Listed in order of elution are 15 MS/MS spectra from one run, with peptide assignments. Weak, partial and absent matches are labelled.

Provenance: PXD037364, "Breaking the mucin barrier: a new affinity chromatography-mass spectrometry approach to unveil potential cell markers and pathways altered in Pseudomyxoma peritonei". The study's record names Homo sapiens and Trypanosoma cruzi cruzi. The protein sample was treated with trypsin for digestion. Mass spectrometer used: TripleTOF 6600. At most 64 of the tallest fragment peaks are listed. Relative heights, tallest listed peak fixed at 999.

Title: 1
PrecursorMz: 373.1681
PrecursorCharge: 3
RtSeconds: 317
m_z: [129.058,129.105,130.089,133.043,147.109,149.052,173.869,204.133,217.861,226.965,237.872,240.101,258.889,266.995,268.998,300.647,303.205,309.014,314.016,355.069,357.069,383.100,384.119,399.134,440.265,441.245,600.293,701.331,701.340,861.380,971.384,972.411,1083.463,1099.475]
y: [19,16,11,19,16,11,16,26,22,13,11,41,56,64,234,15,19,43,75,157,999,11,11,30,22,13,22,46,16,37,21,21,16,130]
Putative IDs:
1) QQC(cam)TC(cam)HVGK [good, 90%]
Mass error: +1.8 ppm
Identified fragments: 133.043 [imm. C(cam)], 204.133 [y2], 240.101 [b2-NH3], 300.647 [y5++], 303.205 [y3], 440.265 [y4], 600.293 [y5], 701.340 [y6], 861.380 [y7], 971.384 [b8], 972.411 [y8-NH3]

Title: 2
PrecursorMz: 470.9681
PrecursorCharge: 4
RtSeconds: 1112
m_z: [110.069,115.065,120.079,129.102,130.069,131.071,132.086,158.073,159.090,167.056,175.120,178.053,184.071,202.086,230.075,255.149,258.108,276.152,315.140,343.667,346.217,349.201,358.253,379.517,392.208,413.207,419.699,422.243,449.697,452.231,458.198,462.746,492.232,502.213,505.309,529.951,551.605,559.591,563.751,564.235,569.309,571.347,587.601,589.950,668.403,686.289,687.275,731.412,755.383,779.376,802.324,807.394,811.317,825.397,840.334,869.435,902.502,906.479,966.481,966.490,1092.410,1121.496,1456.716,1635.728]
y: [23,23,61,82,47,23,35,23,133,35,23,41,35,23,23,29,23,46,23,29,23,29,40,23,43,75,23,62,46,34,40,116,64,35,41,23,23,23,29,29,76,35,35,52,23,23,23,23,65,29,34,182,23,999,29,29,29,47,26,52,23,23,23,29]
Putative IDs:
1) NDGHYRGDPNWFM(ox)KK [good, 90%]
Mass error: +0.5 ppm
Identified fragments: 110.069 [imm. H], 120.079 [imm. F], 129.102 [y1-H2O], 159.090 [imm. W], 230.075 [b2], 422.243 [y3], 505.309 [y4-CH4SO], 569.309 [y4], 755.383 [y5], 869.435 [y6], 966.490 [y7], 1121.496 [y9-NH3]

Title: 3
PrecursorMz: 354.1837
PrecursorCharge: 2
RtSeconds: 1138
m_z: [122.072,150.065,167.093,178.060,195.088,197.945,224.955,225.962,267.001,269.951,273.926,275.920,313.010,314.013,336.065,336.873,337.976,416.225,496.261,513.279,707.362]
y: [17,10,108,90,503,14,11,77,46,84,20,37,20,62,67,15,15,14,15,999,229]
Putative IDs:
1) GHPGPSR [good, 85%]
2) something else [speculative, 15%]
Mass error: +2.5 ppm
Identified fragments: 167.093 [a2], 195.088 [b2], 416.225 [y4], 496.261 [y5-NH3], 513.279 [y5], 707.362 [prec]

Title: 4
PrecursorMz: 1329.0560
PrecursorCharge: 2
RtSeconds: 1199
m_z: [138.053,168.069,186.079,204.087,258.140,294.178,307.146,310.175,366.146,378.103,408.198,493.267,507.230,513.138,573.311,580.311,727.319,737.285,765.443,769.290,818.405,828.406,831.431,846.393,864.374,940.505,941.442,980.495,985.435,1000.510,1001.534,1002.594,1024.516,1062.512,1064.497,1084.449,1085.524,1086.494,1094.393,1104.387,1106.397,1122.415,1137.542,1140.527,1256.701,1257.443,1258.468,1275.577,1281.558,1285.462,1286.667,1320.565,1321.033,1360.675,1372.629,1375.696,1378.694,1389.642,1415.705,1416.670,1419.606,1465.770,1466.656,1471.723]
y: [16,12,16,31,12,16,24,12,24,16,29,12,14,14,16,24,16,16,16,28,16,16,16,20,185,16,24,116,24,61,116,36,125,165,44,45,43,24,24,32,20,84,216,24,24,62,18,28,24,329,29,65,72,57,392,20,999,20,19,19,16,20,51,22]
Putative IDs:
1) C(cam)GC(cam)YVEDTHYPPGASVPTEETC(cam)K [good, 90%]
Mass error: +3.6 ppm
Identified fragments: 307.146 [y2], 408.198 [y3], 864.374 [y7], 1104.387 [b9-H2O], 1122.415 [b9], 1140.527 [y20++], 1275.577 [y12], 1285.462 [b10], 1372.629 [y13]

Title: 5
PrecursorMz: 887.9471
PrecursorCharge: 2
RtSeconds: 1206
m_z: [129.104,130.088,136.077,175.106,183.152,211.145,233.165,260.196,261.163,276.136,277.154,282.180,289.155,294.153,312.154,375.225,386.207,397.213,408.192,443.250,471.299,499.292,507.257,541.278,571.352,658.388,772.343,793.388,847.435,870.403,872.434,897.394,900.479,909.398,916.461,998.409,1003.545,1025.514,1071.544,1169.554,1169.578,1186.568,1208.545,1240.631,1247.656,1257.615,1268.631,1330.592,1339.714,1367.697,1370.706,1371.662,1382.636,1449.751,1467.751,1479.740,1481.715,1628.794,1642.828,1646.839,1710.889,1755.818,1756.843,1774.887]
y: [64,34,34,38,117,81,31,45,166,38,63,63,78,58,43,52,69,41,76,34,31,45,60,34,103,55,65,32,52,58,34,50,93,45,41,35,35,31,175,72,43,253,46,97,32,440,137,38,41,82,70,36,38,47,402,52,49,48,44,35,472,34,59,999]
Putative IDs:
1) YREWHHFLVVNM(ox)K [good, 90%]
Mass error: +1.3 ppm
Identified fragments: 130.088 [y1-NH3], 136.077 [imm. Y], 276.136 [y2-H2O], 294.153 [y2], 408.192 [y3], 507.257 [y4], 772.343 [b5], 909.398 [b6], 1003.545 [y8], 1169.554 [b8], 1240.631 [a9], 1268.631 [b9], 1367.697 [b10], 1481.715 [b11], 1628.794 [b12], 1774.887 [prec]

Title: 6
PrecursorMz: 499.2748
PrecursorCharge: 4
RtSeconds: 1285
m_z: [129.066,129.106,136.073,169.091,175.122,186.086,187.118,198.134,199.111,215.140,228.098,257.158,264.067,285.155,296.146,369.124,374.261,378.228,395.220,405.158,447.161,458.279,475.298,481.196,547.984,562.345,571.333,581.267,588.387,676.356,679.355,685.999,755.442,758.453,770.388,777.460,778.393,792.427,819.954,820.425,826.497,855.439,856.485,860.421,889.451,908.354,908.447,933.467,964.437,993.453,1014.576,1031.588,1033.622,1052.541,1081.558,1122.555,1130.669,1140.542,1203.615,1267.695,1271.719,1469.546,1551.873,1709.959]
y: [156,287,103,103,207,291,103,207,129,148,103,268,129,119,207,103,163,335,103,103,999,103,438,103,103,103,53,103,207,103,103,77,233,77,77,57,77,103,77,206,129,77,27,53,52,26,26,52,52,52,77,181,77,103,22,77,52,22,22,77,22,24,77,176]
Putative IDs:
1) AGGVASGLNHVLTNDLTAKR [firm, 99%]
Mass error: -0.2 ppm
Identified fragments: 129.066 [b2], 175.122 [y1], 186.086 [b3], 285.155 [b4], 458.279 [y4-NH3], 475.298 [y4], 588.387 [y5], 819.954 [y15++], 1014.576 [y9-NH3], 1031.588 [y9], 1130.669 [y10], 1267.695 [y11], 1551.873 [y14], 1709.959 [y16]

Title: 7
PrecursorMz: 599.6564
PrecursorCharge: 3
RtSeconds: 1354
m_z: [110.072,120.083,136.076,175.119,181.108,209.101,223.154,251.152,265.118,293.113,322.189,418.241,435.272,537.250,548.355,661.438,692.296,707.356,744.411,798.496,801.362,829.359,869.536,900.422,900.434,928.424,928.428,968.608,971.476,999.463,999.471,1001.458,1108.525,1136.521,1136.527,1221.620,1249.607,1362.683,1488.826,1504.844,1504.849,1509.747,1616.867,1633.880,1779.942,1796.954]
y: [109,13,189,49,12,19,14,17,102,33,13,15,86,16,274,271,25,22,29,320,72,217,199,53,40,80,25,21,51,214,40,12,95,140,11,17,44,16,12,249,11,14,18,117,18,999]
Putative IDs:
1) YEGGREHVAHLLFLR [firm, 99%]
Mass error: -0.5 ppm
Identified fragments: 110.072 [imm. H], 120.083 [imm. F], 136.076 [imm. Y], 175.119 [y1], 181.108 [internal AH-CO], 209.101 [internal AH], 223.154 [internal HL-CO], 251.152 [internal HL], 265.118 [a2], 293.113 [b2], 322.189 [internal AHL], 418.241 [y3-NH3], 435.272 [y3], 548.355 [y4], 661.438 [y5], 692.296 [b6], 744.411 [y13-NH3++], 798.496 [y6], 801.362 [a7], 829.359 [b7], 869.536 [y7], 900.434 [a8], 928.428 [b8], 968.608 [y8], 999.463 [b9], 1108.525 [a10], 1136.521 [b10], 1249.607 [b11], 1362.683 [b12], 1504.849 [y13], 1509.747 [b13], 1616.867 [y14-NH3], 1633.880 [y14], 1796.954 [prec]

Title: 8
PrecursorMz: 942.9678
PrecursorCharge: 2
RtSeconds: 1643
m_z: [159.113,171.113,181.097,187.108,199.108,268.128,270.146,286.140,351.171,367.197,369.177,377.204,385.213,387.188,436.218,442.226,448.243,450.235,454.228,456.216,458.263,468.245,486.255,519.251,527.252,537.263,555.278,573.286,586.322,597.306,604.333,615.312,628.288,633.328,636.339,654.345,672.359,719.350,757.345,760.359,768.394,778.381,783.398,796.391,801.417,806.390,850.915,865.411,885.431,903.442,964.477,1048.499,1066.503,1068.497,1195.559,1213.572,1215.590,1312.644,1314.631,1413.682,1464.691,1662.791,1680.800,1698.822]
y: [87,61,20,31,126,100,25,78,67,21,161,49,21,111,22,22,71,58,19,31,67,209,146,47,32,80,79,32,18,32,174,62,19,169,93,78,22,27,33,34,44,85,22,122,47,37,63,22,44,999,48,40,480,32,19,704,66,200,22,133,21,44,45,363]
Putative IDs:
1) SVPTSTVFYPSDGVATEK [firm, 99%]
Mass error: +3.1 ppm
Identified fragments: 159.113 [a2], 171.113 [internal VA], 181.097 [internal PT-H2O], 187.108 [b2], 199.108 [internal PT], 268.128 [internal PTS-H2O], 286.140 [internal PTS], 367.197 [b4-H2O], 377.204 [y3], 385.213 [b4], 387.188 [internal PTST], 448.243 [y4], 454.228 [b5-H2O], 486.255 [internal PTSTV], 555.278 [b6-H2O], 573.286 [b6], 586.322 [y6-H2O], 604.333 [y6], 633.328 [internal PTSTVF], 654.345 [b7-H2O], 672.359 [b7], 719.350 [y7], 801.417 [b8-H2O], 806.390 [y8], 885.431 [y9-H2O], 903.442 [y9], 964.477 [b9-H2O], 1048.499 [y10-H2O], 1066.503 [y10], 1195.559 [y11-H2O], 1213.572 [y11], 1312.644 [y12], 1413.682 [y13], 1680.800 [y16-H2O], 1698.822 [y16]

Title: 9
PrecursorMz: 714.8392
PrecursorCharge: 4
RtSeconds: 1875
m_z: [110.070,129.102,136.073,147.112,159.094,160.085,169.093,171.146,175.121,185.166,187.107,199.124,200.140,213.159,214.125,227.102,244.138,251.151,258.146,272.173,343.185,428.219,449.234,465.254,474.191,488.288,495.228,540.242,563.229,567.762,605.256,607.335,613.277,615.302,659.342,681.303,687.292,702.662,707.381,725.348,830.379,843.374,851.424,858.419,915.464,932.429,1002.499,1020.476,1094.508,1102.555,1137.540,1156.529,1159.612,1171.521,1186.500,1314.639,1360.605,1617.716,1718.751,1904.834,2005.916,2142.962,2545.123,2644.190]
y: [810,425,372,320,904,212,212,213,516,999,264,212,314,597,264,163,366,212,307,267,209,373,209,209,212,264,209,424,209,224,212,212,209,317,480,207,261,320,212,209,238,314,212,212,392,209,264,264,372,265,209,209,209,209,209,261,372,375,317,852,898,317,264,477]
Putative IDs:
1) VLVSVSEHTWTEQPEAESSQADRDR [good, 90%]
Mass error: -1.6 ppm
Identified fragments: 110.070 [imm. H], 159.094 [imm. W], 175.121 [y1], 185.166 [a2], 213.159 [b2], 567.762 [y10++], 830.379 [y7-NH3], 1171.521 [y20-NH3++], 1360.605 [y12], 1617.716 [y14], 1718.751 [y15], 1904.834 [y16], 2005.916 [y17], 2142.962 [y18], 2545.123 [y22], 2644.190 [y23]

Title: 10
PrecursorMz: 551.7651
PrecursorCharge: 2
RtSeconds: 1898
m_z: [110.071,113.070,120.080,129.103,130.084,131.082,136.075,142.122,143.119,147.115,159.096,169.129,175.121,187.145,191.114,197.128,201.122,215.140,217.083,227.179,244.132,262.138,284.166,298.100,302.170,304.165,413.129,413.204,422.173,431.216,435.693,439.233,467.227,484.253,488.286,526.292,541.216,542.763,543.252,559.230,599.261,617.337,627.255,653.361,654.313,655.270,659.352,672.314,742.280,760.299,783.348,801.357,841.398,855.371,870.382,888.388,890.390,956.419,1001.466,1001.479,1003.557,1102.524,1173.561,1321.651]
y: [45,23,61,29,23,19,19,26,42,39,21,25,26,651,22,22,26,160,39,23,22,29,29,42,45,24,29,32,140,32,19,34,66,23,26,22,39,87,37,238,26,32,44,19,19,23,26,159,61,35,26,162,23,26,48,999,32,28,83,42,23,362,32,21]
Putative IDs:
1) FYKIEC(cam)DK [good, 90%]
Mass error: -0.8 ppm
Identified fragments: 120.080 [imm. F], 129.103 [y1-H2O], 130.084 [y1-NH3], 136.075 [imm. Y], 147.115 [y1], 244.132 [y2-H2O], 262.138 [y2], 422.173 [y3], 439.233 [b3], 542.763 [prec-H2O++], 543.252 [prec-NH3++], 841.398 [b6], 956.419 [b7], 1102.524 [prec]

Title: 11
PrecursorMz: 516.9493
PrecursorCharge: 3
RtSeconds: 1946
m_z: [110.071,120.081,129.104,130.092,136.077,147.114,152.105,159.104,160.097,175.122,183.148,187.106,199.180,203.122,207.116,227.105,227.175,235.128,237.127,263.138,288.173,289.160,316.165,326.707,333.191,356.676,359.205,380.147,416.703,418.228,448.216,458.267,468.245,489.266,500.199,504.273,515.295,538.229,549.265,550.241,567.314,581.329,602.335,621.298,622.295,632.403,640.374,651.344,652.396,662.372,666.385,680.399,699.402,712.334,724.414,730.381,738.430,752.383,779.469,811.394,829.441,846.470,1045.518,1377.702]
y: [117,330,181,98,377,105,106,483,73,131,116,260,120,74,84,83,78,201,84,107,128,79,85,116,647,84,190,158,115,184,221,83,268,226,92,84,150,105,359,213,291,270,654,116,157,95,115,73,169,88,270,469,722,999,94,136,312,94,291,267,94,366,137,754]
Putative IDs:
1) LIYAASSLQSGVPSR [good, 90%]
Mass error: -3.0 ppm
Identified fragments: 136.077 [imm. Y], 175.122 [y1], 199.180 [a2], 227.175 [b2], 359.205 [y3], 458.267 [y4], 515.295 [y5], 602.335 [y6], 730.381 [y7]

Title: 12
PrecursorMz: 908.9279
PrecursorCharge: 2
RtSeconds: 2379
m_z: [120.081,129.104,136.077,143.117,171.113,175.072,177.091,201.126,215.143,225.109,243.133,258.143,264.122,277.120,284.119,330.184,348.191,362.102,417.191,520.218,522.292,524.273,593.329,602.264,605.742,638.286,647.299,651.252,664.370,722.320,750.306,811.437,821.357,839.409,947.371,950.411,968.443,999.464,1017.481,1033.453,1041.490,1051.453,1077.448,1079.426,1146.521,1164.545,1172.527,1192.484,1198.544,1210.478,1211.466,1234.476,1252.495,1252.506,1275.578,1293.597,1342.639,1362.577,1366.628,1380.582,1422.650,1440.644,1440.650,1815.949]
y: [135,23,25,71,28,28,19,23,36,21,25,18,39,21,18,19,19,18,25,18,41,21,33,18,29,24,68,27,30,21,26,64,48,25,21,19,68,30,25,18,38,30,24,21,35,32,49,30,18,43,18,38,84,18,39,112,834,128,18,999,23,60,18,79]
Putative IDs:
1) ELTEEKESAFEFLSSA [good, 90%]
Mass error: -0.1 ppm
Identified fragments: 120.081 [imm. F], 215.143 [a2], 243.133 [b2], 264.122 [y3], 524.273 [y5], 602.264 [b5], 638.286 [b11-H2O++], 647.299 [b11++], 999.464 [b9-H2O], 1017.481 [b9], 1146.521 [b10-H2O], 1164.545 [b10], 1198.544 [y11-NH3], 1275.578 [b11-H2O], 1293.597 [b11], 1422.650 [b12-H2O], 1440.650 [b12]

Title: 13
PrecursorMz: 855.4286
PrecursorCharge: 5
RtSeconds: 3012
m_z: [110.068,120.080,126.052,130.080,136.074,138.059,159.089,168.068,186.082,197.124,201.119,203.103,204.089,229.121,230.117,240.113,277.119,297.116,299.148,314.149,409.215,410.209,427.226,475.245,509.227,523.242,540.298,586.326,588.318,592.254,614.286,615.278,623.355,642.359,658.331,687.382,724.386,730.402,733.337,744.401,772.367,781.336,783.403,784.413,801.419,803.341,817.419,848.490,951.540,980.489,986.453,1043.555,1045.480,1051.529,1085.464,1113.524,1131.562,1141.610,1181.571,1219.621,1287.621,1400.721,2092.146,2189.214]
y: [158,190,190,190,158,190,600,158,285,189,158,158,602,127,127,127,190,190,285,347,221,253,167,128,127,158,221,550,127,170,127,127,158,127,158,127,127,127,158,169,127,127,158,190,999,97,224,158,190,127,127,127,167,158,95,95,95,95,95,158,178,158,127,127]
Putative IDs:
1) QGQIIYNWQGAQSTQDEVAASAILTAQLDEELGGTPVQSR [good, 90%]
Mass error: +3.1 ppm
Identified fragments: 136.074 [imm. Y], 159.089 [imm. W], 297.116 [b3-NH3], 314.149 [b3], 409.215 [b4-H2O], 410.209 [b4-NH3], 427.226 [b4], 586.326 [y5], 592.254 [internal YNWQ], 687.382 [y6], 744.401 [y7], 783.403 [y8-H2O], 801.419 [y8], 817.419 [b7], 1043.555 [y10], 1131.562 [b9], 1219.621 [y24-NH3++], 1287.621 [y12], 1400.721 [y13]

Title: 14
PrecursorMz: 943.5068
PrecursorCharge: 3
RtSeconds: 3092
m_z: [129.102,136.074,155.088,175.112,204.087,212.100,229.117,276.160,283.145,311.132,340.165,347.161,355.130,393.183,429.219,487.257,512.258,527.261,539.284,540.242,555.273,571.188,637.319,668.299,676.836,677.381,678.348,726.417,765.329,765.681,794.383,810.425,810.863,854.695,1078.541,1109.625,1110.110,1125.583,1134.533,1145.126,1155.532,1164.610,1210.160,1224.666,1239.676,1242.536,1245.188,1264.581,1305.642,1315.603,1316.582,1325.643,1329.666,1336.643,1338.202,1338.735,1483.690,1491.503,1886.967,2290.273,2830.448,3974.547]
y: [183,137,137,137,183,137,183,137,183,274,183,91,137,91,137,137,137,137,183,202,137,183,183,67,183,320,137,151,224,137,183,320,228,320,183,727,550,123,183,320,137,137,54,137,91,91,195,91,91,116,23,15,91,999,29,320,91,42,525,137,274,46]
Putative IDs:
1) GPGQAEAPAGVESILLTIKDDTIYLTR [tentative, 60%]
2) something else [tentative, 40%]
Identified fragments: 136.074 [imm. Y], 212.100 [b3], 340.165 [b4], 393.183 [b5-H2O], 540.242 [b6], 726.417 [y12++], 1109.625 [y20++], 1134.533 [b13-NH3], 1145.126 [y21++], 1245.188 [y23++], 1338.735 [y11]

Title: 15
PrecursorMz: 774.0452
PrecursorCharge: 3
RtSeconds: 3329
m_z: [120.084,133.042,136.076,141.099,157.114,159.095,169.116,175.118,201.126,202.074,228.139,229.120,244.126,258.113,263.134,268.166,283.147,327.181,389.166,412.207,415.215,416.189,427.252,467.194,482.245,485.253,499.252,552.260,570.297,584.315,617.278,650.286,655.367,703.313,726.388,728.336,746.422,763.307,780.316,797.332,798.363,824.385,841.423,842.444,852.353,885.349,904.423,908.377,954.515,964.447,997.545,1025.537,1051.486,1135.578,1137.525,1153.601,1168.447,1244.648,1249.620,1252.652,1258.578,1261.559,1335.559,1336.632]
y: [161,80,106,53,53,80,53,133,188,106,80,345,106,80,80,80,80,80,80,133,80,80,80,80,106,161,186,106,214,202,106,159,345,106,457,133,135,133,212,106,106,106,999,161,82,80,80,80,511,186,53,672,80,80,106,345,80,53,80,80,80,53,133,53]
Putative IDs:
1) DISNYGFPSSVQAIDAAVFYR [firm, 99%]
Mass error: -1.5 ppm
Identified fragments: 136.076 [imm. Y], 175.118 [y1], 201.126 [a2], 229.120 [b2], 412.207 [y7-H2O++], 485.253 [y3], 499.252 [internal PSSVQ], 584.315 [y4], 650.286 [b6], 655.367 [y5], 726.388 [y6], 780.316 [b7-NH3], 797.332 [b7], 824.385 [y7-NH3], 841.423 [y7], 954.515 [y8], 1025.537 [y9], 1135.578 [y10-H2O], 1153.601 [y10], 1252.652 [y11]